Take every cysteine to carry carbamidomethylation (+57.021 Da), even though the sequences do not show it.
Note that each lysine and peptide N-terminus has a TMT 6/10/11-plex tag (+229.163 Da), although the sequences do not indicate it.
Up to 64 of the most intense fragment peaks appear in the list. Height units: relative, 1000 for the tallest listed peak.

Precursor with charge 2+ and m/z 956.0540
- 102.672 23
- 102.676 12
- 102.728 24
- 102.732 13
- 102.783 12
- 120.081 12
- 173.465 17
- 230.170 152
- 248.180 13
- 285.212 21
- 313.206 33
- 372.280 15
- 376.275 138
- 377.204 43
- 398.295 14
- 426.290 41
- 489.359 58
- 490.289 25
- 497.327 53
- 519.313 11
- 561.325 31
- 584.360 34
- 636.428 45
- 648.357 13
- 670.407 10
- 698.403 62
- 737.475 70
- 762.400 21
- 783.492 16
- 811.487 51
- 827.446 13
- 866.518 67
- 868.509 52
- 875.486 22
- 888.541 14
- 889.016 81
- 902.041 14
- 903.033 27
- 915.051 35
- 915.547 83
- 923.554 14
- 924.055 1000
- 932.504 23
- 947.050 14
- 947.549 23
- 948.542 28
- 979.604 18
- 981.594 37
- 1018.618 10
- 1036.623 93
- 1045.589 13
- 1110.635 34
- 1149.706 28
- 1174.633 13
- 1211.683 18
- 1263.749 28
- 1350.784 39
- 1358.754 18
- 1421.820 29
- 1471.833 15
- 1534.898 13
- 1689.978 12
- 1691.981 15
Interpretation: M[Oxidation]LASNLGIETFLK (firm)
Formula: C81[13C]8H149N17[15N]2O24S | Precursor mass error: -1.0 ppm | Cleavages seen: 12 of 12 | Protein match: Aminopeptidase (CTHT_0020550, G0S3C8) | Neutral mass: 1910.093 Da
Peak assignments:
- 102.672 23 [unknown]
- 102.676 12 [unknown]
- 102.728 24 [unknown]
- 102.732 13 [unknown]
- 102.783 12 [unknown]
- 120.081 12 [F immonium]
- 173.465 17 [unknown]
- 230.170 152 [whole tag]
- 248.180 13 [unknown]
- 285.212 21 [unknown]
- 313.206 33 [unknown]
- 372.280 15 [unknown]
- 376.275 138 [y1]
- 377.204 43 [b1]
- 398.295 14 [unknown]
- 426.290 41 [b2-CH4SO]
- 489.359 58 [y2]
- 490.289 25 [b2]
- 497.327 53 [b3-CH4SO]
- 519.313 11 [unknown]
- 561.325 31 [b3]
- 584.360 34 [b4-CH4SO]
- 636.428 45 [y3]
- 648.357 13 [b4]
- 670.407 10 [unknown]
- 698.403 62 [b5-CH4SO]
- 737.475 70 [y4]
- 762.400 21 [b5]
- 783.492 16 [unknown]
- 811.487 51 [b6-CH4SO]
- 827.446 13 [unknown]
- 866.518 67 [y5]
- 868.509 52 [b7-CH4SO]
- 875.486 22 [b6]
- 888.541 14 [unknown]
- 889.016 81 [unknown]
- 902.041 14 [unknown]
- 903.033 27 [unknown]
- 915.051 35 [unknown]
- 915.547 83 [unknown]
- 923.554 14 [unknown]
- 924.055 1000 [precursor-CH4SO 2+]
- 932.504 23 [b7]
- 947.050 14 [precursor-H2O 2+]
- 947.549 23 [precursor-NH3 2+]
- 948.542 28 [unknown]
- 979.604 18 [y6]
- 981.594 37 [b8-CH4SO]
- 1018.618 10 [y7-H2O]
- 1036.623 93 [y7]
- 1045.589 13 [b8]
- 1110.635 34 [b9-CH4SO]
- 1149.706 28 [y8]
- 1174.633 13 [b9]
- 1211.683 18 [b10-CH4SO]
- 1263.749 28 [y9]
- 1350.784 39 [y10]
- 1358.754 18 [b11-CH4SO]
- 1421.820 29 [y11]
- 1471.833 15 [b12-CH4SO]
- 1534.898 13 [y12]
- 1689.978 12 [unknown]
- 1691.981 15 [unknown]

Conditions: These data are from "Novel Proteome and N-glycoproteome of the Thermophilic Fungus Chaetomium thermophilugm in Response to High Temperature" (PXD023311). The origin of the sample is Thermochaetoides thermophila. Experimental condition: strain: CGMCC 3.17990; material: mycelium; medium: CCM medium; time: 3 days growth; temperature: 30, 50 and 55 °C mixed in one TMT set; fraction: 2. Protein digestion was performed with trypsin. Fragmentation was carried out by HCD, with Q Exactive Plus as the instrument.